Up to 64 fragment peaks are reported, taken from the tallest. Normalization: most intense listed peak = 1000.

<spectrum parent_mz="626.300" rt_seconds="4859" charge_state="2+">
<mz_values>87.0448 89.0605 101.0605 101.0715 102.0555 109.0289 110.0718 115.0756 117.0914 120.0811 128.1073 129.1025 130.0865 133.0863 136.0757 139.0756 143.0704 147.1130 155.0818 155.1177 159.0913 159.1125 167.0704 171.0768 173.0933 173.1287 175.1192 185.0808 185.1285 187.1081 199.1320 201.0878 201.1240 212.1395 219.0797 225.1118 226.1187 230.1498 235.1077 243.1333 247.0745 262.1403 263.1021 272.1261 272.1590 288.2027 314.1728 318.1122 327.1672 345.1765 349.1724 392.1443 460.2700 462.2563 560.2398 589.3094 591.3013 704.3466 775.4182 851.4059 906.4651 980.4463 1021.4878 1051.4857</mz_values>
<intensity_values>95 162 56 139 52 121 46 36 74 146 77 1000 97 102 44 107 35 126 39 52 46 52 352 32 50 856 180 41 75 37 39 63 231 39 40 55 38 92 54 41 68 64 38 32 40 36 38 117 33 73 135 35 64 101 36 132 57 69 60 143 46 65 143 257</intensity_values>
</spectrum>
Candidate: TVAEFDEWVR
Conf.: high, 90%
PTMs: none | Theoretical neutral mass: 1250.5932 Da | Bond coverage: 6 of 9 | Precursor neutral mass: 1250.585 Da
Explained peaks:
102.0555 → imm. E
120.0811 → imm. F
159.0913 → imm. W
173.1287 → a2
175.1192 → y1
201.1240 → b2
272.1590 → b3
392.1443 → internal EFD
460.2700 → y3
589.3094 → y4
851.4059 → y6
980.4463 → y7
1051.4857 → y8
Probable second peptide in the scan: TKDMALELSDK (2+, m/z 625.82): y1 147.1130, b2 230.1498, y2 262.1403, b3 345.1765, y3 349.1724, y4 462.2563, y5 591.3013, y7 775.4182, y8 906.4651, y9 1021.4878

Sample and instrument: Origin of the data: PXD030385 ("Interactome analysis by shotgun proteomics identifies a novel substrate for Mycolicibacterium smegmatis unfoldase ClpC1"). Material from Mycolicibacterium smegmatis MC2 155 was analysed. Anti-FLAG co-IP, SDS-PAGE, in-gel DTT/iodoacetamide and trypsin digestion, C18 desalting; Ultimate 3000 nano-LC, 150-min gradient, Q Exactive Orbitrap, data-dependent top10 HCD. The sample: strain: MC2155; treatment: anti-FLAG co-immunoprecipitation. Protease for the digest: trypsin. The mass spectrometer was Q Exactive.